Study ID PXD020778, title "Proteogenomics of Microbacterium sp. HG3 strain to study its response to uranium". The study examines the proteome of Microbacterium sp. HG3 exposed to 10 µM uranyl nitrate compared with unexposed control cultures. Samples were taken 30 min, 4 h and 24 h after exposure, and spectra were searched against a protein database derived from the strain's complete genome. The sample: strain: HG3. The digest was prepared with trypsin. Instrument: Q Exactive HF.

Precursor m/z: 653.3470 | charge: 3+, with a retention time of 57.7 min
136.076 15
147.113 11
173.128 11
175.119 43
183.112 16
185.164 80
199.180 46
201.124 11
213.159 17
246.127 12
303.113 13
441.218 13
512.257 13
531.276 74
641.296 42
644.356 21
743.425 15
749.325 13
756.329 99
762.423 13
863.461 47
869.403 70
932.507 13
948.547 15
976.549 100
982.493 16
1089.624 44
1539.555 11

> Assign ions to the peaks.
- 175.12: y1
- 441.22: y3
- 512.26: y4
- 641.30: y5
- 756.33: y6
- 869.40: y7
- 982.49: y8
- 762.42: b6
- 863.46: b7
- 976.55: b8
- 1089.62: b9
- 199.18: a2
- 948.55: a8
- 136.08: imm(Y)

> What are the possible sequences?
LLTRYDTIIIDEAHER [confident, 99%]